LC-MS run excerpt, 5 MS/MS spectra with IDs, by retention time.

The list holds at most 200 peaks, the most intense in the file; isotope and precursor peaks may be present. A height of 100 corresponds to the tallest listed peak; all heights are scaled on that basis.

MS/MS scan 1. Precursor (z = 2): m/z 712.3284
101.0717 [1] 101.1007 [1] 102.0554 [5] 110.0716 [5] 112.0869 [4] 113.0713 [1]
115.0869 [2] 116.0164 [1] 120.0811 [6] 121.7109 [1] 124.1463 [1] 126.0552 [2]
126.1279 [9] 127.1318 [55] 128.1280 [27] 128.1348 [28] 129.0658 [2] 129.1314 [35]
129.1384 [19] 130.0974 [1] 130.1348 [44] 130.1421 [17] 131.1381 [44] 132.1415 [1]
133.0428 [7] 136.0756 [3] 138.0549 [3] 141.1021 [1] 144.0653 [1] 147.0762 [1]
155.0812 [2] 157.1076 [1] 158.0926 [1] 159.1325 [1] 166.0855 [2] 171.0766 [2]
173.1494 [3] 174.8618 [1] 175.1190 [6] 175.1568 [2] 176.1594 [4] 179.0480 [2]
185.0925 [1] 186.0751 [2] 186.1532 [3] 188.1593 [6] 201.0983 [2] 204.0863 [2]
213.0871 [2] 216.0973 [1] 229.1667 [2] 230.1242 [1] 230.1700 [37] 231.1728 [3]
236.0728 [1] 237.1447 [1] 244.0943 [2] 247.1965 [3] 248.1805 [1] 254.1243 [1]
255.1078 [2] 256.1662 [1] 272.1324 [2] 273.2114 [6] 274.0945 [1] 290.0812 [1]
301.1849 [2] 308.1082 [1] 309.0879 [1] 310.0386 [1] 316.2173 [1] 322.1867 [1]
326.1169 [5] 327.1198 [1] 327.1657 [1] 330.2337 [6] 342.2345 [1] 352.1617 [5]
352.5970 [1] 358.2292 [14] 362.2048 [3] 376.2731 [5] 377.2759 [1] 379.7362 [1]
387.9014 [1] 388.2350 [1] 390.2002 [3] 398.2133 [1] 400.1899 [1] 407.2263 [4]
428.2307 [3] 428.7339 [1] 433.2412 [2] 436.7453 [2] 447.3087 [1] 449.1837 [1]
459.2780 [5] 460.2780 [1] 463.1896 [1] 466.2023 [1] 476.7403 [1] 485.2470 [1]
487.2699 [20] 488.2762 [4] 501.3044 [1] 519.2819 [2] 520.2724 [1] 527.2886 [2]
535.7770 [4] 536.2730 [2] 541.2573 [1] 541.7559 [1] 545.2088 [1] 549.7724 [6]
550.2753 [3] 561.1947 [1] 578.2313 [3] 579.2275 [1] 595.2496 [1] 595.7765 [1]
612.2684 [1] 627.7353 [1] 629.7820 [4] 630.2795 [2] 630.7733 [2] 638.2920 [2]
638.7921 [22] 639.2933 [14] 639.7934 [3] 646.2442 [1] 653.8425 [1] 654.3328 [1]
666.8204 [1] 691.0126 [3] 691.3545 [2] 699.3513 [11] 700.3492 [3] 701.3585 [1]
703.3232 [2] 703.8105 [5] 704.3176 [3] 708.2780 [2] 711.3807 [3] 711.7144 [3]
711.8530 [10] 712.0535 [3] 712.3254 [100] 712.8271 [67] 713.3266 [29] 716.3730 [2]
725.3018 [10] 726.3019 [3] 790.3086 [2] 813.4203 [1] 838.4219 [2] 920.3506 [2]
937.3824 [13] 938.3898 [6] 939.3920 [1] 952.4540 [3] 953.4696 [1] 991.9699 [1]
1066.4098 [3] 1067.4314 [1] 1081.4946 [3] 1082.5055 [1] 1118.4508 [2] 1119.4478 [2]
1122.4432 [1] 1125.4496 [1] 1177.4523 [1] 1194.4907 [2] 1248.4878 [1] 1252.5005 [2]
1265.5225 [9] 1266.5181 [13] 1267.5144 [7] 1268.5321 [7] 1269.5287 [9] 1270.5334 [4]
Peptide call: [+229.1629]-QEPDRNEC[+57.0215]F
Reliability: 99%
Elemental formula: C56[13C]4H91N16[15N]O21S; Theoretical neutral mass: 1422.6401 Da; Mass error: +1.5 ppm; From protein: Albumin (ALB, P49822); Protein positions: 118-126
Identified fragments:
166.0855: y1
326.1169: y2
725.3018: y5
937.3824: y7
1066.4098: y8
358.2292: b1
487.2699: b2
699.3513: b4
428.2307: b5++
485.2470: b6++
549.7724: b7++
629.7820: b8++
308.1082: y2-H2O
708.2780: y5-NH3
920.3506: y7-NH3
838.4219: b5-NH3
952.4540: b6-NH3
476.7403: b6-NH3++
1081.4946: b7-NH3
541.2573: b7-NH3++
330.2337: a1
459.2780: a2
703.3232: p-H2O++
703.8105: p-NH3++
712.3254: p++
400.1899: RNE internal
612.2684: PDRNE internal
101.0717: immonium Q
102.0554: immonium E
112.0869: immonium R-NH3
120.0811: immonium F
133.0428: immonium C(cam)
230.1700: cleaved tag
126.1279: reporter
127.1318: reporter
128.1280: reporter
128.1348: reporter
129.1314: reporter
129.1384: reporter
130.1348: reporter
130.1421: reporter
131.1381: reporter
132.1415: reporter 13C
231.1728: cleaved tag 13C
327.1198: y2 13C
428.7339: b5++ 13C
460.2780: a2 13C
488.2762: b2 13C
541.7559: b7-NH3++ 13C
550.2753: b7++ 13C
630.2795: b8++ 13C
700.3492: b4 13C
701.3585: b4 13C2
704.3176: p-NH3++ 13C
712.8271: p++ 13C
713.3266: p++ 13C2
726.3019: y5 13C
938.3898: y7 13C
939.3920: y7 13C2
1082.5055: b7-NH3 13C

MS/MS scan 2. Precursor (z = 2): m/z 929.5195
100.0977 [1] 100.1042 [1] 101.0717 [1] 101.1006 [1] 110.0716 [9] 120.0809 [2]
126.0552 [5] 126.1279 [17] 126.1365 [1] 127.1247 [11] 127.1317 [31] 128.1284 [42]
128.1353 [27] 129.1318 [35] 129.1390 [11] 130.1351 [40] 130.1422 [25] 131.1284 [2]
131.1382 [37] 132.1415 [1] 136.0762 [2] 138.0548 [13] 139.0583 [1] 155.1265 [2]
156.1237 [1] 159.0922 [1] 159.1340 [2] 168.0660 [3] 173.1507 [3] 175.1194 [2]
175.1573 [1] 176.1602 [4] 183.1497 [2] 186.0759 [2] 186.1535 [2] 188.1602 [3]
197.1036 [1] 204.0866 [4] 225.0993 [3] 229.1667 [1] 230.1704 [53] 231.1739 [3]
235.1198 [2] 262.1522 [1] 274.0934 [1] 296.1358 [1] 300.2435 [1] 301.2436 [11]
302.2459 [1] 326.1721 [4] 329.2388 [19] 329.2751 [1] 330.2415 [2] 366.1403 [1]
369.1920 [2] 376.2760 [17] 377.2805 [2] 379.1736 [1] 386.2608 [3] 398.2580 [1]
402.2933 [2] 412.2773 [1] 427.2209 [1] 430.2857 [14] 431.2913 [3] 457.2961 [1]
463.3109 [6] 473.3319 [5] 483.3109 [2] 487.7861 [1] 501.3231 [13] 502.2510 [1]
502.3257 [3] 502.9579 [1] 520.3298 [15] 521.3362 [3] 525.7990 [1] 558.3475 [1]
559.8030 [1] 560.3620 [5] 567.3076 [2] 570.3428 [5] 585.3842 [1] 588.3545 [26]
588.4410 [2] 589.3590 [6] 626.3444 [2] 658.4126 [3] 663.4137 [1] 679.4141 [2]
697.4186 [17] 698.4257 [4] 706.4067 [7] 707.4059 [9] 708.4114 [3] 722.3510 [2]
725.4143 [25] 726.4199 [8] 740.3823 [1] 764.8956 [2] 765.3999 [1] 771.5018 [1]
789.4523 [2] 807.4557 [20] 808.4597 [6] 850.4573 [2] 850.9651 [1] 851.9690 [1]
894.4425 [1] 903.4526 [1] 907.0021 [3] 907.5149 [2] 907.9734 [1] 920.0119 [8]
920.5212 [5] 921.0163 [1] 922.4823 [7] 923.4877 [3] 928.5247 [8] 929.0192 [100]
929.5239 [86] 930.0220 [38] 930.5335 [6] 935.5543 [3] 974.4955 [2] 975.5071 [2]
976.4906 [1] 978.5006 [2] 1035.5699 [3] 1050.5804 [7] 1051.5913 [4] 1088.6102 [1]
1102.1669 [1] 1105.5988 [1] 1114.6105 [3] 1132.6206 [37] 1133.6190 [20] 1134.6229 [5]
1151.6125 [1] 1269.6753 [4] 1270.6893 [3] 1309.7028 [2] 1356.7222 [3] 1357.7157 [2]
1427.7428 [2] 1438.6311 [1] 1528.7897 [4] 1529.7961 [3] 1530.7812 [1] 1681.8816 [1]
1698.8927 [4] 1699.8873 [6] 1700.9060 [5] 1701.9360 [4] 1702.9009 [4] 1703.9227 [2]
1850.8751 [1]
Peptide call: [+229.1629]-VTASHPLDTWGSK[+229.1629] selected as M+1
Reliability: 99%
Elemental formula: C78[13C]8H135N19[15N]2O24; Theoretical neutral mass: 1856.0198 Da
Identified fragments:
376.2760: y1
463.3109: y2
520.3298: y3
706.4067: y4
807.4557: y5
922.4823: y6
1035.5699: y7
1132.6206: y8
1269.6753: y9
1356.7222: y10
1427.7428: y11
1528.7897: y12
764.8956: y12++
329.2388: b1
430.2857: b2
501.3231: b3
588.3545: b4
725.4143: b5
935.5543: b7
1050.5804: b8
525.7990: b8++
1151.6125: b9
789.4523: y5-H2O
1114.6105: y8-H2O
626.3444: y9-H2O++
412.2773: b2-H2O
483.3109: b3-H2O
570.3428: b4-H2O
707.4059: b5-H2O
567.3076: b9-H2O++
301.2436: a1
402.2933: a2
473.3319: a3
560.3620: a4
697.4186: a5
920.0119: p-H2O++
929.0192: p++
197.1036: SH-CO internal
225.0993: SH internal
235.1198: HP internal
296.1358: ASH internal
326.1721: PLD internal
427.2209: PLDT internal
110.0716: immonium H
159.0922: immonium W
230.1704: cleaved tag
126.1279: reporter
126.1365: reporter
127.1247: reporter
127.1317: reporter
128.1284: reporter
128.1353: reporter
129.1318: reporter
129.1390: reporter
130.1351: reporter
130.1422: reporter
131.1382: reporter
132.1415: reporter 13C
231.1739: cleaved tag 13C
302.2459: a1 13C
330.2415: b1 13C
377.2805: y1 13C
431.2913: b2 13C
502.3257: b3 13C
521.3362: y3 13C
589.3590: b4 13C
698.4257: a5 13C
708.4114: b5-H2O 13C
726.4199: b5 13C
765.3999: y12++ 13C
808.4597: y5 13C
920.5212: p-H2O++ 13C
921.0163: p-H2O++ 13C2
923.4877: y6 13C
929.5239: p++ 13C
930.0220: p++ 13C2
1051.5913: b8 13C
1133.6190: y8 13C
1134.6229: y8 13C2
1270.6893: y9 13C
1357.7157: y10 13C
1529.7961: y12 13C

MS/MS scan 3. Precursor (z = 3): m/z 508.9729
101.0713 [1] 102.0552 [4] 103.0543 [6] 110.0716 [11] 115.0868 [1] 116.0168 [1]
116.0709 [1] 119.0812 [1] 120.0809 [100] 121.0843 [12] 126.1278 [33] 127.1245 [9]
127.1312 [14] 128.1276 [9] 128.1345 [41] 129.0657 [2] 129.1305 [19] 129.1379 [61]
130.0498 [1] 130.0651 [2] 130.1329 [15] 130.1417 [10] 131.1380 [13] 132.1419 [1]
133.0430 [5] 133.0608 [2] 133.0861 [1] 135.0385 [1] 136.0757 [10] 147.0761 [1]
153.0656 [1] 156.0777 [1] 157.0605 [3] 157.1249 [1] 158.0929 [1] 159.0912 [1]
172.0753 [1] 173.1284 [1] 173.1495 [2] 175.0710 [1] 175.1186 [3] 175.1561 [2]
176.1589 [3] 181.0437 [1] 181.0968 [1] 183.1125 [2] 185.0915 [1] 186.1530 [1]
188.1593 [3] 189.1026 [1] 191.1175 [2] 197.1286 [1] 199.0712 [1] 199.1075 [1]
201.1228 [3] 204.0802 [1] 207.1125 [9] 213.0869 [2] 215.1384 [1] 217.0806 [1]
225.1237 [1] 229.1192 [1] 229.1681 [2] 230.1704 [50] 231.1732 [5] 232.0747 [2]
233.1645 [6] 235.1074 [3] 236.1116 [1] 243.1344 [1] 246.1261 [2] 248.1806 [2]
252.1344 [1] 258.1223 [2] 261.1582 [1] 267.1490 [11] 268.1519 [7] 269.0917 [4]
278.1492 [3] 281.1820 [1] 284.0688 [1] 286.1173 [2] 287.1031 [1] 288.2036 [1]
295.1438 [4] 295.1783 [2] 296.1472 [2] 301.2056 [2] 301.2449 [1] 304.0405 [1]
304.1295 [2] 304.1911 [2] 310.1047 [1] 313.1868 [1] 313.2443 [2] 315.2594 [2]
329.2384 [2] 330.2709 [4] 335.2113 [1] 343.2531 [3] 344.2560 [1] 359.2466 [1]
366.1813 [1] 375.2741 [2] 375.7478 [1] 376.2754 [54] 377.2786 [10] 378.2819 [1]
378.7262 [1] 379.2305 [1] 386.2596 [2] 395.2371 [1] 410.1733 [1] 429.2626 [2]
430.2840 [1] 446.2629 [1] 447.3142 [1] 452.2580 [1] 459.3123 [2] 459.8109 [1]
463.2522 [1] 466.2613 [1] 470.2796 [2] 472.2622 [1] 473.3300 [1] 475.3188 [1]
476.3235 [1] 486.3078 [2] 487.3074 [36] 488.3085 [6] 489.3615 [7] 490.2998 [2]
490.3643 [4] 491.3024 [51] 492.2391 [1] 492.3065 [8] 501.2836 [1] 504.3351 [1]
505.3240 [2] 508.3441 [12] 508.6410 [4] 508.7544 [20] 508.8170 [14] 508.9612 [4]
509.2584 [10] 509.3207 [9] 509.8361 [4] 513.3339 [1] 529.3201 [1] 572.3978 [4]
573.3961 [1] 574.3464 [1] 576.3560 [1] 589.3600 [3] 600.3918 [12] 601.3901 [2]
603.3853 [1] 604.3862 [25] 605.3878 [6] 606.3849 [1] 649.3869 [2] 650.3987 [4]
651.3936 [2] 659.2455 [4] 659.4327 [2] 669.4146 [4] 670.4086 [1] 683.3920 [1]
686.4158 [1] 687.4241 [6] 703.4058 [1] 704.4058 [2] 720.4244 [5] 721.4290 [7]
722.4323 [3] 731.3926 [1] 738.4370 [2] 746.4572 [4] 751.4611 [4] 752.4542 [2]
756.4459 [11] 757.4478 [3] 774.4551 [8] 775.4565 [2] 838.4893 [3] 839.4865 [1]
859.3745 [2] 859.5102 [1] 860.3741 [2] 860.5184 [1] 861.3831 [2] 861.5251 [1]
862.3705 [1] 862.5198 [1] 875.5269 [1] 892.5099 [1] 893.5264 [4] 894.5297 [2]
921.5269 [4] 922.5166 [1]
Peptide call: K[+229.1629]ELSSFIDK[+229.1629]
Reliability: 90%
Elemental formula: C64[13C]8H119N13[15N]2O20; Theoretical neutral mass: 1523.8965 Da; Mass error: +0.2 ppm; From protein: Vitamin D-binding protein (GC, A0A8P0TJY2); Protein positions: 411-419
Identified fragments:
376.2754: y1
491.3024: y2
604.3862: y3
751.4611: y4
838.4893: y5
487.3074: b2
600.3918: b3
687.4241: b4
774.4551: b5
921.5269: b6
359.2466: y1-NH3
470.2796: b2-NH3
669.4146: b4-H2O
335.2113: b4-H2O++
756.4459: b5-H2O
378.7262: b5-H2O++
452.2580: b6-H2O++
330.2709: a1
459.3123: a2
572.3978: a3
659.4327: a4
746.4572: a5
893.5264: a6
147.0761: SS-CO internal
157.0605: SS-H2O internal
173.1284: LS-CO internal
175.0710: SS internal
183.1125: LS-H2O internal
201.1228: LS internal
207.1125: SF-CO internal
215.1384: EL-CO internal
225.1237: EL-H2O internal
229.1192: ID internal
233.1645: FI-CO internal
235.1074: SF internal
243.1344: EL internal
261.1582: FI internal
102.0552: immonium E
120.0809: immonium F
230.1704: cleaved tag
126.1278: reporter
127.1245: reporter
127.1312: reporter
128.1276: reporter
128.1345: reporter
129.1305: reporter
129.1379: reporter
130.1329: reporter
130.1417: reporter
131.1380: reporter
121.0843: immonium F 13C
132.1419: reporter 13C
231.1732: cleaved tag 13C
236.1116: SF internal 13C
377.2786: y1 13C
378.2819: y1 13C2
379.2305: b5-H2O++ 13C
488.3085: b2 13C
492.3065: y2 13C
573.3961: a3 13C
601.3901: b3 13C
605.3878: y3 13C
757.4478: b5-H2O 13C
775.4565: b5 13C
839.4865: y5 13C
894.5297: a6 13C

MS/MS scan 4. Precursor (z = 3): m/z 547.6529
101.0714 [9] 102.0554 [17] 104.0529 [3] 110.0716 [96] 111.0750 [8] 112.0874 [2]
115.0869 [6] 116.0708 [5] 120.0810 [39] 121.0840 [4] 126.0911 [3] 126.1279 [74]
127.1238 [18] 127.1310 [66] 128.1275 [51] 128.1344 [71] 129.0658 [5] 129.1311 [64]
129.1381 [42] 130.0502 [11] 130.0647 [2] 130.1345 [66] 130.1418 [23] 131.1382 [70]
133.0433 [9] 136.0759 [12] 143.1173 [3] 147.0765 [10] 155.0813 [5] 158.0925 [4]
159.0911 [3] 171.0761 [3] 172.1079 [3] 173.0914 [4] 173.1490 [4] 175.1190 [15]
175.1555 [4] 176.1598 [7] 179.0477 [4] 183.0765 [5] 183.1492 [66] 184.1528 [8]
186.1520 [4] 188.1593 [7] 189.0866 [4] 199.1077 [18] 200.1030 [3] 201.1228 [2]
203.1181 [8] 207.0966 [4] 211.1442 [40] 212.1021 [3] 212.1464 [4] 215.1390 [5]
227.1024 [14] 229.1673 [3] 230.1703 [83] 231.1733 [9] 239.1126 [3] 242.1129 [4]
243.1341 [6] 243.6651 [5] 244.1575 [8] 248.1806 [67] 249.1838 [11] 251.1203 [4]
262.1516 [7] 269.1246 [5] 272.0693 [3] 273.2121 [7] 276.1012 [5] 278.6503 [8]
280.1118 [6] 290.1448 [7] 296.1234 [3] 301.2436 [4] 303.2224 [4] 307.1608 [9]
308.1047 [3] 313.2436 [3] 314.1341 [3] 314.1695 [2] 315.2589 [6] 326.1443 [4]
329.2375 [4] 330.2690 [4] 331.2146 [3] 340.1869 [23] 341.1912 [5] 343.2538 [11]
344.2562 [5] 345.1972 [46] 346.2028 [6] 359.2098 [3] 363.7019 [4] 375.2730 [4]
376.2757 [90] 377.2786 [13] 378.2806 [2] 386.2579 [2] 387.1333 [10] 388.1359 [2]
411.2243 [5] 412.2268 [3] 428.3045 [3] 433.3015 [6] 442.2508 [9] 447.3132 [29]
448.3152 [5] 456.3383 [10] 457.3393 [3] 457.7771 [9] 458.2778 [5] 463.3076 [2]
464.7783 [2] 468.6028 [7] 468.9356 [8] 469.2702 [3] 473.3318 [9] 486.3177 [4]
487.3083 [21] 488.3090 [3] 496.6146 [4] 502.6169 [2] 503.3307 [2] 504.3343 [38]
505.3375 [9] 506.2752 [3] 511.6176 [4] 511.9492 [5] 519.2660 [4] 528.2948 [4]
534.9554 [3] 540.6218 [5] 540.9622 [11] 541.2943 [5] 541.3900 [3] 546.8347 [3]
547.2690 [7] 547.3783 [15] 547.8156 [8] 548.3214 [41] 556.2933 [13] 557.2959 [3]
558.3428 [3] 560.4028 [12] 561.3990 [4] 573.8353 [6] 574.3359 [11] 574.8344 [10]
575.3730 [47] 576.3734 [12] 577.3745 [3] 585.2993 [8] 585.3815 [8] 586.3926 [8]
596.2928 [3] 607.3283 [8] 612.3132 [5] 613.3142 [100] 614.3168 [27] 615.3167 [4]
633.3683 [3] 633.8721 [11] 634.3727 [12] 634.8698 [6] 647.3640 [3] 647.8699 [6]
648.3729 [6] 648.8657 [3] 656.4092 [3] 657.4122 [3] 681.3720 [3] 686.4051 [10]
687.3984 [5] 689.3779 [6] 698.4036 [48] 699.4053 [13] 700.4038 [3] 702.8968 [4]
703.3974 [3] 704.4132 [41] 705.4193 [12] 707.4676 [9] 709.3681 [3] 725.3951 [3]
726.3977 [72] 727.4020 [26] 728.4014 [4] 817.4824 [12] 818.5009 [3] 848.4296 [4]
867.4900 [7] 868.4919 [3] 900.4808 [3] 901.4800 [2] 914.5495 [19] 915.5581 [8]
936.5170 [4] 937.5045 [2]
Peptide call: [+229.1629]-DPNGLPLEAQK[+229.1629] selected as M+1
Reliability: 99%
Elemental formula: C67[13C]8H124N16[15N]2O22; Theoretical neutral mass: 1638.9347 Da
Identified fragments:
376.2757: y1
504.3343: y2
575.3730: y3
704.4132: y4
914.5495: y6
457.7771: y6++
345.1972: b1
442.2508: b2
556.2933: b3
613.3142: b4
726.3977: b5
487.3083: y2-NH3
244.1575: y2-NH3++
558.3428: y3-NH3
686.4051: y4-H2O
596.2928: b4-NH3
709.3681: b5-NH3
528.2948: a3
698.4036: a5
269.1246: PNG internal
314.1695: LEA internal
340.1869: PLE internal
411.2243: PLEA internal
101.0714: immonium Q
102.0554: immonium E
230.1703: cleaved tag
126.1279: reporter
127.1238: reporter
127.1310: reporter
128.1275: reporter
128.1344: reporter
129.1311: reporter
129.1381: reporter
130.1345: reporter
130.1418: reporter
131.1382: reporter
231.1733: cleaved tag 13C
341.1912: PLE internal 13C
346.2028: b1 13C
377.2786: y1 13C
378.2806: y1 13C2
458.2778: y6++ 13C
488.3090: y2-NH3 13C
505.3375: y2 13C
557.2959: b3 13C
576.3734: y3 13C
577.3745: y3 13C2
614.3168: b4 13C
615.3167: b4 13C2
699.4053: a5 13C
700.4038: a5 13C2
705.4193: y4 13C
727.4020: b5 13C
728.4014: b5 13C2
915.5581: y6 13C

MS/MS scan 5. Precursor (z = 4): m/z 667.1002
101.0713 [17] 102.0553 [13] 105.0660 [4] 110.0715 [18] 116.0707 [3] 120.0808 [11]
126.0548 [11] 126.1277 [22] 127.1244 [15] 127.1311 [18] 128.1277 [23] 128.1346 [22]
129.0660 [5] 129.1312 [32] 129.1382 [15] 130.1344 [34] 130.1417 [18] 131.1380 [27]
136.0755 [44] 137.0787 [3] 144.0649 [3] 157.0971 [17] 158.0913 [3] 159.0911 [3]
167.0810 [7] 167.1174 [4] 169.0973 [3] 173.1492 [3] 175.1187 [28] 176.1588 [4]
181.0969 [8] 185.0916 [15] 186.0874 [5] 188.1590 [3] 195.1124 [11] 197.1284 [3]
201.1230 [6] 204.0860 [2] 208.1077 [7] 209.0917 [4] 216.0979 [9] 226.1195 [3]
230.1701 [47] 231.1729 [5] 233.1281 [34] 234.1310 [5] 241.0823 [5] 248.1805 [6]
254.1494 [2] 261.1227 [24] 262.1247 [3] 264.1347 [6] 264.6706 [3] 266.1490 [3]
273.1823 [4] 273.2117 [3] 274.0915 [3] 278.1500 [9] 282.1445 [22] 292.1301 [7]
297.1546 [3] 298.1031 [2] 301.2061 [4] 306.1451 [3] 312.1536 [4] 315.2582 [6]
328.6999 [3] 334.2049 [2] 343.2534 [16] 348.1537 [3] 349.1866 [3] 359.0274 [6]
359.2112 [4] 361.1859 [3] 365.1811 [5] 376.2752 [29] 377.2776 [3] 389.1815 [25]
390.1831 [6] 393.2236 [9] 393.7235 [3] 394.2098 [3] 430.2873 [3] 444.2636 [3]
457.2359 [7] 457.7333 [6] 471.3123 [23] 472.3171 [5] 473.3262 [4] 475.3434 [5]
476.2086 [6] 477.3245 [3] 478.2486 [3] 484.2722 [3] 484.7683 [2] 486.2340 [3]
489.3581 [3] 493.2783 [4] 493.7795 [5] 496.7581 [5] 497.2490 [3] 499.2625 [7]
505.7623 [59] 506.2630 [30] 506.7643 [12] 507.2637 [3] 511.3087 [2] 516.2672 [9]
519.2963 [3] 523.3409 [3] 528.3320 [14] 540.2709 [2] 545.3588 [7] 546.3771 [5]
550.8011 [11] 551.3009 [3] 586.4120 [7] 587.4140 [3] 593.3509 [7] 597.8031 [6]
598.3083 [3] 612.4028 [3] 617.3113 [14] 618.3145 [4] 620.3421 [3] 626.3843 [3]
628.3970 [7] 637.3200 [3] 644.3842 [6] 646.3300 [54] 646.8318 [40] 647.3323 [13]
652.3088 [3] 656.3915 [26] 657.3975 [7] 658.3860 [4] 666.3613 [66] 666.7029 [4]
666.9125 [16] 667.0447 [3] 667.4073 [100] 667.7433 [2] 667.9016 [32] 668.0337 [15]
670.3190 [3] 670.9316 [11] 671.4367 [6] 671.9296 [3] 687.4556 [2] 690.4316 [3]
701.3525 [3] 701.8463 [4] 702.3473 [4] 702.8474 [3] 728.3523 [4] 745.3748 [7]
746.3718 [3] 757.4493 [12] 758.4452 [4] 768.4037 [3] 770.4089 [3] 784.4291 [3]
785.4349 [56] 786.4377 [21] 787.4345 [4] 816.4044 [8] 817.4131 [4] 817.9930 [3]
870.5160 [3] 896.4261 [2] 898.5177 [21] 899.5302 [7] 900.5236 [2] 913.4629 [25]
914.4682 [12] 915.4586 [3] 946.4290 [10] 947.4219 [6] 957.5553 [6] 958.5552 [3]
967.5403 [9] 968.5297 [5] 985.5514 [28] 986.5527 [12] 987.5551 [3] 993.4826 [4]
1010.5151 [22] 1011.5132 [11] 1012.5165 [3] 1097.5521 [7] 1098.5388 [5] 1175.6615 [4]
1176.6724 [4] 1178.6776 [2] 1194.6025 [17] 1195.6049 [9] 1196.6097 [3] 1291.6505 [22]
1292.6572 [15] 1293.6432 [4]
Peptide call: [+229.1629]-LQGQELSPYQPPSPPAQTGFHR selected as M+1
Reliability: 99%
Elemental formula: C117[13C]4H183N32[15N]O35; Theoretical neutral mass: 2663.3659 Da
Identified fragments:
175.1187: y1
516.2672: y4
617.3113: y5
745.3748: y6
816.4044: y7
913.4629: y8
457.2359: y8++
1010.5151: y9
505.7623: y9++
1097.5521: y10
1194.6025: y11
597.8031: y11++
1291.6505: y12
646.3300: y12++
343.2534: b1
471.3123: b2
528.3320: b3
656.3915: b4
785.4349: b5
898.5177: b6
985.5514: b7
158.0913: y1-NH3
728.3523: y6-NH3
993.4826: y9-NH3
496.7581: y9-H2O++
497.2490: y9-NH3++
540.2709: y10-H2O++
637.3200: y12-H2O++
701.3525: y13-H2O++
701.8463: y13-NH3++
511.3087: b3-NH3
768.4037: b5-NH3
967.5403: b7-H2O
968.5297: b7-NH3
315.2582: a1
628.3970: a4
957.5553: a7
157.0971: SP-CO internal
167.0810: SP-H2O internal
167.1174: PP-CO internal
169.0973: PA internal
185.0916: SP internal
186.0874: QG internal
195.1124: PP internal
201.1230: LS internal
226.1195: QP internal
233.1281: PY-CO internal
261.1227: PY internal
264.1347: YQ-CO internal
266.1490: PPA internal
282.1445: PPS internal
292.1301: YQ internal
297.1546: PAQ internal
306.1451: TGF internal
348.1537: SPY internal
389.1815: PYQ internal
394.2098: PPAQ internal
486.2340: PYQP internal
670.3190: PYQPPS internal
101.0713: immonium Q
102.0553: immonium E
110.0715: immonium H
120.0808: immonium F
136.0755: immonium Y
230.1701: cleaved tag
126.1277: reporter
127.1244: reporter
127.1311: reporter
128.1277: reporter
128.1346: reporter
129.1312: reporter
129.1382: reporter
130.1344: reporter
130.1417: reporter
131.1380: reporter
137.0787: immonium Y 13C
231.1729: cleaved tag 13C
234.1310: PY-CO internal 13C
262.1247: PY internal 13C
390.1831: PYQ internal 13C
457.7333: y8++ 13C
472.3171: b2 13C
506.2630: y9++ 13C
506.7643: y9++ 13C2
507.2637: y9++ 13C3
598.3083: y11++ 13C
618.3145: y5 13C
646.8318: y12++ 13C
647.3323: y12++ 13C2
657.3975: b4 13C
702.3473: y13-NH3++ 13C
702.8474: y13-NH3++ 13C2
746.3718: y6 13C
786.4377: b5 13C
787.4345: b5 13C2
817.4131: y7 13C
914.4682: y8 13C
958.5552: a7 13C
986.5527: b7 13C
987.5551: b7 13C2
1011.5132: y9 13C
1012.5165: y9 13C2
1195.6049: y11 13C
1196.6097: y11 13C2
1292.6572: y12 13C

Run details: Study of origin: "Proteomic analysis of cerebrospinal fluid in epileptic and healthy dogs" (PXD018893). Sample species: Canis lupus familiaris. CSF proteins (35 µg) reduced, alkylated, acetone-precipitated, trypsin-digested, TMT sixplex labelled with pooled internal standard; nanoLC on 50 cm PepMap C18, 120 min gradient, Q Exactive Plus positive mode DDA Top8 with HCD. The sample: material: cerebrospinal fluid. Proteins were proteolysed with trypsin. Instrument of acquisition: Q Exactive Plus.